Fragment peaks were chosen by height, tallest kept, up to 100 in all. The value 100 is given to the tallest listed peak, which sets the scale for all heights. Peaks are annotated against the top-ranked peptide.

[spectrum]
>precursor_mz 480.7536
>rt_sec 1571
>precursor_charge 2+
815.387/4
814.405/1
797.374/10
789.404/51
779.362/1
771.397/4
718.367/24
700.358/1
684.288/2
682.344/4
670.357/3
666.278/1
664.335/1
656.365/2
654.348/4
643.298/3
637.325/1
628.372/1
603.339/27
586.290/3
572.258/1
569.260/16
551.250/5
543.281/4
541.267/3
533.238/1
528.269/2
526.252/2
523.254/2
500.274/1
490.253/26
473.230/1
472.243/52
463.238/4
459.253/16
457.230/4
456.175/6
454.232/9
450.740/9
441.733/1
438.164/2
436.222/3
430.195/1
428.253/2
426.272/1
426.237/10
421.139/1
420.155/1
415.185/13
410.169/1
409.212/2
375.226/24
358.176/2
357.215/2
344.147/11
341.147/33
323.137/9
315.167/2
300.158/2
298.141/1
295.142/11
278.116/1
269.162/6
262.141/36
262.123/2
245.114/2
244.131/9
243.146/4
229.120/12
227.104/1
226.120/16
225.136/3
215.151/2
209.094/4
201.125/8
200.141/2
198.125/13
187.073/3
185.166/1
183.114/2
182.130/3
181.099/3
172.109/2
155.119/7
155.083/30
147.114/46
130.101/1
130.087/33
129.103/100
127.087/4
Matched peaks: 129.103 is y(1)-H2O, 130.087 is y(1)-NH3, 147.114 is y(1), 172.109 is b(1), 187.073 is AD internal, 201.125 is DI-CO internal, 215.151 is a(2), 225.136 is b(2)-H2O, 226.120 is b(2)-NH3, 229.120 is DI internal, 243.146 is b(2), 244.131 is y(2)-H2O, 245.114 is y(2)-NH3, 262.141 is y(2), 300.158 is ADI internal, 341.147 is b(3)-NH3, 344.147 is DID internal, 357.215 is y(3)-H2O, 358.176 is b(3), 375.226 is y(3), 415.185 is ADID internal, 454.232 is b(4)-NH3, 457.230 is DIDL internal, 472.243 is precursor-NH3²⁺, 473.230 is y(4)-NH3, 490.253 is y(4), 569.260 is b(5)-NH3, 586.290 is b(5), 603.339 is y(5), 682.344 is b(6)-NH3, 700.358 is y(6)-H2O, 718.367 is y(6), 771.397 is y(7)-H2O, 789.404 is y(7), 797.374 is b(7)-NH3, 814.405 is b(7)
Interpretation: [Carbamyl]-KADIDLDK
Certainty: good, 90%
Chemical formula: C40H69N11O16
Calculated monoisotopic mass: 959.4924 Da
Mass error: +0.3 ppm
Share of listed intensity explained: 74%
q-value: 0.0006
From protein: Small ribosomal subunit protein uS13 (LOC113493481, A0A2H4WW82)
Observed mass: 959.493 Da

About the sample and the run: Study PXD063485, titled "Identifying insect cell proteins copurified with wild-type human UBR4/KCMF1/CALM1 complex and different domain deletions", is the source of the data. The sample was sourced from Trichoplusia ni. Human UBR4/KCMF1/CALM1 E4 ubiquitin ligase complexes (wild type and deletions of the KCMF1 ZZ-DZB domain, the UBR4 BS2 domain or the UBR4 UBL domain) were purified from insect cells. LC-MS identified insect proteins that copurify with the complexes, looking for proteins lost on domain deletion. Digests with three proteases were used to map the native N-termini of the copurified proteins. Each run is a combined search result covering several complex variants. Sample details: strain: High Five cells; material: purified recombinant human UBR4/KCMF1/CALM1 complex with copurified insect proteins; extract: HisTrap affinity and size-exclusion purification. Enzyme used for proteolysis: trypsin. The peptide ions were fragmented by HCD; the mass spectrometer was Orbitrap Exploris 480.